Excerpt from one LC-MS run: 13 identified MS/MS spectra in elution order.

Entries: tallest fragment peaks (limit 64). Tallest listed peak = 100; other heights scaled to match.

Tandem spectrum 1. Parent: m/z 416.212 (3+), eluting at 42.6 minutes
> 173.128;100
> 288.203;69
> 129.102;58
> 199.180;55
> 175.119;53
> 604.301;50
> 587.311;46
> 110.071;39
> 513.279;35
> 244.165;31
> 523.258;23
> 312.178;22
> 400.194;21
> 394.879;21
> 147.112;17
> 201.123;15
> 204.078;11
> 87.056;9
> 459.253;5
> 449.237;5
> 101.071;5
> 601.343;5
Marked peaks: 147.11 (y1) | 244.17 (y2) | 459.25 (y4) | 587.31 (y6) | 400.19 (b3) | 513.28 (b4) | 129.10 (y1-H2O) | 87.06 (a1) | 394.88 (prec-CH4SO+++)
Likeliest peptide: NRELM[Oxidation]GATNPK
Conf.: very high
Next best: none

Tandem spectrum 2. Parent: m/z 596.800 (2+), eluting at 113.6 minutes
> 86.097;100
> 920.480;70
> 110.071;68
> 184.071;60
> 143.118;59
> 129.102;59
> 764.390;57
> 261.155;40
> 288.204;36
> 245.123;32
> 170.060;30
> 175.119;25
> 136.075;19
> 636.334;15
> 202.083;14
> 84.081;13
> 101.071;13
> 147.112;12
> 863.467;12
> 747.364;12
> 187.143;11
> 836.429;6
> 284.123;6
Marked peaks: 147.11 (y1) | 261.16 (y2) | 636.33 (y5) | 764.39 (y6) | 863.47 (y7) | 920.48 (y8) | 202.08 (b3) | 129.10 (y1-H2O) | 747.36 (y6-NH3) | 184.07 (b3-H2O) | 84.08 (immonium K-NH3) | 86.10 (immonium L/I) | 101.07 (immonium Q)
Likeliest peptide: GSGAGVQDFLNK
Conf.: very high
Next best: none

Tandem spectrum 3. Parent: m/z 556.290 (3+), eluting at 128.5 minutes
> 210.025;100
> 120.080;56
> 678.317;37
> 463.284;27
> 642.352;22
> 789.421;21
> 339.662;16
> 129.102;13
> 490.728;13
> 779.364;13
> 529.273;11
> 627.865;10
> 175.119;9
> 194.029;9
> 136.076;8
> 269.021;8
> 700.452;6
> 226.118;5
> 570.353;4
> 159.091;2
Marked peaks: 175.12 (y1) | 678.32 (y5) | 339.66 (y5++) | 779.36 (y6) | 529.27 (b5) | 642.35 (b6) | 789.42 (b7) | 120.08 (immonium F) | 136.08 (immonium Y)
Likeliest peptide: RSDAVLFVTPEYNR
Conf.: high
Next best: none

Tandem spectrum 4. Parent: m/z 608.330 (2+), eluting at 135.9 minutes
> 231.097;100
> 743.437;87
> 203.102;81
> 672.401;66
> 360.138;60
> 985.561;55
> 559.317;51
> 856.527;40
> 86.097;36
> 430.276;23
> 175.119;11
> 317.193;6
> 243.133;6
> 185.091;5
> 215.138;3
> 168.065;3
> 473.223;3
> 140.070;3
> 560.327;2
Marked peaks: 175.12 (y1) | 317.19 (y3) | 430.28 (y4) | 559.32 (y5) | 672.40 (y6) | 743.44 (y7) | 856.53 (y8) | 985.56 (y9) | 231.10 (b2) | 360.14 (b3) | 473.22 (b4) | 203.10 (a2) | 215.14 (internal EL-CO) | 243.13 (internal EL) | 86.10 (immonium L/I)
Likeliest peptide: TEELAIEIAAR
Conf.: very high
Next best: none

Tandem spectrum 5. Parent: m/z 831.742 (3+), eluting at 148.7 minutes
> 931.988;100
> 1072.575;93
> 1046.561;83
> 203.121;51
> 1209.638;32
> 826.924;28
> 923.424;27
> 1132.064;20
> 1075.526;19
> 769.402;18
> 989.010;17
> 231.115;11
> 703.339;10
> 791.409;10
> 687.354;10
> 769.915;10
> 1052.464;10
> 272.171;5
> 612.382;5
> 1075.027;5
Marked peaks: 612.38 (y5) | 1072.58 (y9) | 1209.64 (y10) | 769.40 (y14++) | 826.92 (y15++) | 931.99 (y17++) | 989.01 (y18++) | 1075.03 (y20++) | 1132.06 (y21++) | 231.12 (b2) | 203.12 (a2)
Likeliest peptide: VMNGDNPLDASAVHPEAYPLVQR
Conf.: high
Next best: none

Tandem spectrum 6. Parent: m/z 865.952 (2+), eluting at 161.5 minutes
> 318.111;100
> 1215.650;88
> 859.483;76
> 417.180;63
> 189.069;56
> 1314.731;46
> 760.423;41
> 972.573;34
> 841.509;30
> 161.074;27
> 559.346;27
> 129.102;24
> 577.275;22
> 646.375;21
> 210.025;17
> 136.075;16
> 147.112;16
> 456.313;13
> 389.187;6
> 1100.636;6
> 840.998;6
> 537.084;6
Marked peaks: 147.11 (y1) | 559.35 (y5) | 646.38 (y6) | 760.42 (y7) | 859.48 (y8) | 972.57 (y9) | 1100.64 (y10) | 1215.65 (y11) | 1314.73 (y12) | 189.07 (b2) | 318.11 (b3) | 417.18 (b4) | 129.10 (y1-H2O) | 161.07 (a2) | 389.19 (a4)
Likeliest peptide: GMEVVDQIVNSPTTIK
Conf.: very high
Next best: none

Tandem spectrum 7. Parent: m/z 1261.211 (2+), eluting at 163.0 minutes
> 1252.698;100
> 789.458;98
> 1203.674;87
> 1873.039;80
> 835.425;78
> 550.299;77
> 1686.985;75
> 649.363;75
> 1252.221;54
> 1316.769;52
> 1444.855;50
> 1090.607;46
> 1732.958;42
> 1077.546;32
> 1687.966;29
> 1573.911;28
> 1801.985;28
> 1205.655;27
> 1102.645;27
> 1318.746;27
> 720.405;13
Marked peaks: 789.46 (y7) | 1102.65 (y10) | 1203.67 (y11) | 1316.77 (y12) | 1444.86 (y13) | 1573.91 (y14) | 1686.99 (y15) | 1801.99 (y16) | 1873.04 (y17) | 1090.61 (y20++) | 550.30 (b5) | 649.36 (b6) | 720.41 (b7) | 835.43 (b8) | 1077.55 (b10) | 1205.66 (b11) | 1318.75 (b12) | 1732.96 (b16) | 1252.22 (prec-H2O++) | 1252.70 (prec-NH3++)
Likeliest peptide: VIEHAVADLEKITGQKPVVTFAR
Conf.: very high
Next best: none

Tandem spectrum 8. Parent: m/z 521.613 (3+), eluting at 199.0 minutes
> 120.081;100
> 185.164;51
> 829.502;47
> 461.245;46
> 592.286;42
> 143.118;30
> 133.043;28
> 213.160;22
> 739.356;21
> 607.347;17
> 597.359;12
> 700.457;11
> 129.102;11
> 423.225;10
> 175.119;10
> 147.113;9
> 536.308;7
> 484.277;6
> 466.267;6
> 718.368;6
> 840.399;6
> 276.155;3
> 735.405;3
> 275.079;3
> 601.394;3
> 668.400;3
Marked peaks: 147.11 (y1) | 276.16 (y2) | 423.23 (y3) | 536.31 (y4) | 607.35 (y5) | 735.41 (y6) | 484.28 (b5) | 597.36 (b6) | 668.40 (b7) | 129.10 (y1-H2O) | 718.37 (y6-NH3) | 466.27 (b5-H2O) | 120.08 (immonium F) | 133.04 (immonium C(cam))
Likeliest peptide: TPLTALAC[Carbamidomethyl]QALFEK
Conf.: very high
Next best: none

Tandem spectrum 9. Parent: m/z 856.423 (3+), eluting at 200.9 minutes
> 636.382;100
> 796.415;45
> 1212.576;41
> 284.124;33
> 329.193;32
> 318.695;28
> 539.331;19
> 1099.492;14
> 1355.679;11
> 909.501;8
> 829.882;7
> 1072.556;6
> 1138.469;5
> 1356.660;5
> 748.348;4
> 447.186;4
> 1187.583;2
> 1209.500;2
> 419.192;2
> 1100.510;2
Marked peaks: 329.19 (y3) | 539.33 (y5) | 636.38 (y6) | 318.70 (y6++) | 796.42 (y7) | 909.50 (y8) | 1072.56 (y9) | 1187.58 (y10) | 1355.68 (y12) | 1099.49 (b9) | 1212.58 (b10) | 748.35 (b13++) | 829.88 (b14++) | 284.12 (internal PAD) | 447.19 (internal PADY)
Likeliest peptide: AQYGIQHWDIPADYLC[Carbamidomethyl]PPIPGR
Conf.: high
Next best: none

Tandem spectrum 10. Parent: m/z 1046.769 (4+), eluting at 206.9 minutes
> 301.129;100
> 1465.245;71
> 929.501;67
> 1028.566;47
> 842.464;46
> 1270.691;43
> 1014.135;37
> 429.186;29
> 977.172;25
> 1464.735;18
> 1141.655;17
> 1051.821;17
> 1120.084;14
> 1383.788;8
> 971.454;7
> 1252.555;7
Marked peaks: 842.46 (y8) | 929.50 (y9) | 1028.57 (y10) | 1141.66 (y11) | 1270.69 (y12) | 1383.79 (y13) | 1120.08 (y21++) | 301.13 (b2) | 429.19 (b3) | 1252.56 (b11)
Likeliest peptide: YHQGFSSNVMTTGGEVHLAMAFNPSHLEIVSPVVEGSVR
Conf.: high
Next best: none

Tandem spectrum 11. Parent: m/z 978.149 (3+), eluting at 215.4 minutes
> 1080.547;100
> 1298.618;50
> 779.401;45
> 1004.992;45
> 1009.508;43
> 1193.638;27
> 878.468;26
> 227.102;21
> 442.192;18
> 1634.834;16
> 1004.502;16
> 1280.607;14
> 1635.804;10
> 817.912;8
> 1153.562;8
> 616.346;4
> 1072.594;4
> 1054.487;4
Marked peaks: 616.35 (y5) | 779.40 (y6) | 878.47 (y7) | 1009.51 (y8) | 1080.55 (y9) | 1193.64 (y10) | 1634.83 (y14) | 817.91 (y14++) | 1298.62 (b13) | 1280.61 (b13-H2O) | 227.10 (internal EP) | 442.19 (internal PESQ)
Likeliest peptide: EQADSGKPTAIAEPESQIAMVYQELAR
Conf.: high
Next best: none

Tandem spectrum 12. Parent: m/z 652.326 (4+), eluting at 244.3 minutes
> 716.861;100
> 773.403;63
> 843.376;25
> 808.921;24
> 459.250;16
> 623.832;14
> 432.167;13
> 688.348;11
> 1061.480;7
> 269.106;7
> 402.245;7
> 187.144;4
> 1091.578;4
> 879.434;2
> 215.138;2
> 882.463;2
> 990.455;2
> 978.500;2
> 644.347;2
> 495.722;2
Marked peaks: 402.25 (y3) | 459.25 (y7++) | 623.83 (y10++) | 688.35 (y11++) | 716.86 (y12++) | 773.40 (y13++) | 808.92 (y14++) | 882.46 (y15++) | 269.11 (b2) | 432.17 (b3) | 843.38 (b7) | 990.46 (b8) | 495.72 (b8++) | 1061.48 (b9) | 187.14 (internal TI-CO) | 215.14 (internal TI)
Likeliest peptide: MHYPSLNFALGETIDMLRDQVR
Conf.: high
Next best: none

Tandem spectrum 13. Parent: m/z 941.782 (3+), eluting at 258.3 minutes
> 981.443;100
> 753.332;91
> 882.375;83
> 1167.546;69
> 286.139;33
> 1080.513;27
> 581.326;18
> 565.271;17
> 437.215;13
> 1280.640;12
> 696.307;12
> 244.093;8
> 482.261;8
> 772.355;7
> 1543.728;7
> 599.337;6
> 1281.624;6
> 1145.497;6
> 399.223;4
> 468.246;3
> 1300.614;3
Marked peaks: 437.22 (y3) | 565.27 (y4) | 696.31 (y5) | 753.33 (y6) | 882.38 (y7) | 981.44 (y8) | 1080.51 (y9) | 1167.55 (y10) | 1280.64 (y11) | 286.14 (b3) | 399.22 (b4) | 599.34 (b6) | 1300.61 (b13) | 482.26 (b5-H2O) | 581.33 (b6-H2O) | 244.09 (internal EN)
Likeliest peptide: EGVITVEEGSGLENELSVVEGMQFDR
Conf.: very high
Next best: none

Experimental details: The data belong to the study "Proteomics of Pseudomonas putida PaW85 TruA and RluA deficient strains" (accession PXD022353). Sample organism: Pseudomonas putida KT2440. Recorded for this sample: strain: PaW85 (KT2440 isogenic); material: whole cells; genotype: wild type; medium: M9 glucose + casamino acids; time: mid-log phase. Protease used: trypsin. Tandem mass spectra were obtained on LTQ Orbitrap XL.